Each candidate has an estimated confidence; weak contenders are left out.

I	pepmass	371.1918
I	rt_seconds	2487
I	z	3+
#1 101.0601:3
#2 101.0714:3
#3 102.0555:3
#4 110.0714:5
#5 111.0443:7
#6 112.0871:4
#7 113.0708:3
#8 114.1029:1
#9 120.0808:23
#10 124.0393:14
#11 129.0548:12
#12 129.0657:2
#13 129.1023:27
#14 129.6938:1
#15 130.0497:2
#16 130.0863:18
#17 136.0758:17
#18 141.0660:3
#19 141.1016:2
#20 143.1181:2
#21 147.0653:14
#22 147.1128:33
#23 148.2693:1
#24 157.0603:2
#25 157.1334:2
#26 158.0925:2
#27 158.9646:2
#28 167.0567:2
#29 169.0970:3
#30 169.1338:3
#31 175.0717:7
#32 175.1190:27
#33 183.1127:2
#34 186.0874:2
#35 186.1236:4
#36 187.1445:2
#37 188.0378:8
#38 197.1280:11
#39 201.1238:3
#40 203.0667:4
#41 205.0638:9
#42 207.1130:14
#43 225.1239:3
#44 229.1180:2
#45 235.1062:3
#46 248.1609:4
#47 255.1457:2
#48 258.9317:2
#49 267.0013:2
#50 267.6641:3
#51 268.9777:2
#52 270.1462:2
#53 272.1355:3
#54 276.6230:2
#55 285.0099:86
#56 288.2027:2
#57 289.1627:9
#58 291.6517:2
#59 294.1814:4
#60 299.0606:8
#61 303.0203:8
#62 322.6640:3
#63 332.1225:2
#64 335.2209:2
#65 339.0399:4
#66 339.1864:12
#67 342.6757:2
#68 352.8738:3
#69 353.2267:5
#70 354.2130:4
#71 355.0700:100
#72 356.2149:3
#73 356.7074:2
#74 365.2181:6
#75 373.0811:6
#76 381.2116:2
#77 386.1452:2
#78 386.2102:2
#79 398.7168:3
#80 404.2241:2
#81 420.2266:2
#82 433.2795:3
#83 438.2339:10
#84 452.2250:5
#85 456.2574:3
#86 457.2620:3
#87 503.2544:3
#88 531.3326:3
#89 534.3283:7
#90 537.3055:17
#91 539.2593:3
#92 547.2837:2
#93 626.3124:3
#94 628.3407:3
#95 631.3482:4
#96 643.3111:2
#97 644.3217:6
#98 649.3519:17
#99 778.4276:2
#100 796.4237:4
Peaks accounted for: Imm-F 120.0808, y1-18 129.1023, y1-17 130.0863, y1 147.1128, a2 201.1238, b2 229.1180, y2 248.1609, y4(2+) 267.6641, y6(2+) 398.7168, y3 433.2795, y4 534.3283, y5-18 631.3482, y5 649.3519, y6 796.4237
Proposed peptide: LDSFDTK(cam)TK (very likely)
Molecular formula: C48H78N12O18
Calculated monoisotopic mass: 1110.5557 Da
Precursor error: -1.9 ppm
Bond coverage: 7 of 8
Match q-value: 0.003
Source protein: Large ribosomal subunit protein bL12m (MNP1, P53163)
Protein positions: 131-139
Neutral mass: 1110.554 Da
Order not shown by the fragments: L1-D2

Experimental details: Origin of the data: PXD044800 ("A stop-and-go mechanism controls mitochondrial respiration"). Biological source: Saccharomyces cerevisiae. Proteolysis was carried out with trypsin. Which instrument? Orbitrap Exploris 480.